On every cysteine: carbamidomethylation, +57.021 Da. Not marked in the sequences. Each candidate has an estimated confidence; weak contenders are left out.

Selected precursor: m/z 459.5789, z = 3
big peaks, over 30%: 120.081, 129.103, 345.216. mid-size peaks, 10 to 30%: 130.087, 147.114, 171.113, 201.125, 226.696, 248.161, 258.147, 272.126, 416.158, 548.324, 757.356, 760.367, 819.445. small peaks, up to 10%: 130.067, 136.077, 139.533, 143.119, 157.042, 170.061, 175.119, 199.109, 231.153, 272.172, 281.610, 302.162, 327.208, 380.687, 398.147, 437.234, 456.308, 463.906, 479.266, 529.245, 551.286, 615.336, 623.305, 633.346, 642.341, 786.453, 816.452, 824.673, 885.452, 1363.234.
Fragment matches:
- 120.081: F immonium
- 129.103: y1-H2O
- 130.087: y1-NH3
- 136.077: Y immonium
- 147.114: y1
- 248.161: y2
- 327.208: y3-H2O
- 345.216: y3
- 380.687: y6^2
- 416.158: int. HYD
- 437.234: y7^2
- 479.266: int. DIIH
- 529.245: int. IHYD
- 551.286: y9^2
- 615.336: y10^2
- 623.305: y5
- 760.367: y6
Peptide call: FKDIIHYDPTK
Conf.: confident, 99%
Source protein: Nucleolar protein 8 (NOL8, Q76FK4)
Protein's organism: Homo sapiens
Order not shown by the fragments: D3-I4, Y7-D8

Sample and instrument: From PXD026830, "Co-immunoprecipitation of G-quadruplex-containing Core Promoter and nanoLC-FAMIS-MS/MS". The sample was taken from Homo sapiens. Recorded for this sample: strain: HEK293T; material: nuclear extract; extract: pull-down with biotinylated G4-containing core promoter DNA; treatment: vehicle (DMSO). The proteins underwent trypsin digestion. Spectra were acquired by HCD fragmentation; the instrument was Orbitrap Exploris 480.